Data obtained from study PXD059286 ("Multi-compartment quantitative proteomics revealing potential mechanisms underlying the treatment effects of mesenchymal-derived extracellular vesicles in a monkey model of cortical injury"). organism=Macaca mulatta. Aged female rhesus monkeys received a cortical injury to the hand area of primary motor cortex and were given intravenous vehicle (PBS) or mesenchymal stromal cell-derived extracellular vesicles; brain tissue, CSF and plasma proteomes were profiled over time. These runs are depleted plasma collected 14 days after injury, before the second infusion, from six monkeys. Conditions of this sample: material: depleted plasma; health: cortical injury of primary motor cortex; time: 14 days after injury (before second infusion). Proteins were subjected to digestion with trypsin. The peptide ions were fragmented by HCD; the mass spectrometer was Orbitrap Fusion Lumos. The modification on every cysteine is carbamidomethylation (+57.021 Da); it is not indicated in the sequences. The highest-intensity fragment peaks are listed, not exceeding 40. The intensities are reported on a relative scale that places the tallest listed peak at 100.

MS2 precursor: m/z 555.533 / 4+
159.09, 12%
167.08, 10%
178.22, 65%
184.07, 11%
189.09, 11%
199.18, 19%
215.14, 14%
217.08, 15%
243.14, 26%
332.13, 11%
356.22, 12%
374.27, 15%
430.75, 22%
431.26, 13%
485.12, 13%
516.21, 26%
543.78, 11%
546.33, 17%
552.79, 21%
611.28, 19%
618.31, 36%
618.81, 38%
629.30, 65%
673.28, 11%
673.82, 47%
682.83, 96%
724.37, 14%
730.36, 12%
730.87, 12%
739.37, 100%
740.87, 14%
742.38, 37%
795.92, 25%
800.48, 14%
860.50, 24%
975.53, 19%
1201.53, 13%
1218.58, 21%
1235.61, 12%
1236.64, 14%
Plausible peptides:
  MGPTELLIEMEDWKGDKVK (confident)
Molecular formula: C98H159N23O31S2 | Calculated mass: 2218.1014 Da | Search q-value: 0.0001 | Observed mass: 2218.103 Da
Peaks accounted for: 374.27 -> y3; 546.33 -> y5; 860.50 -> y7; 430.75 -> y7^2; 975.53 -> y8; 552.79 -> y9^2; 1235.61 -> y10; 618.31 -> y10^2; 682.83 -> y11^2; 739.37 -> y12^2; 795.92 -> y13^2; 516.21 -> b5; 629.30 -> b6; 742.38 -> b7; 543.78 -> y9-18^2; 1218.58 -> y10-17; 673.82 -> y11-18^2; 730.36 -> y12-18^2; 611.28 -> b6-18; 724.37 -> b7-18; 215.14 -> int. EL-28; 243.14 -> int. EL; 356.22 -> int. ELL; 159.09 -> Imm-W; 618.81 -> y10^2 isotope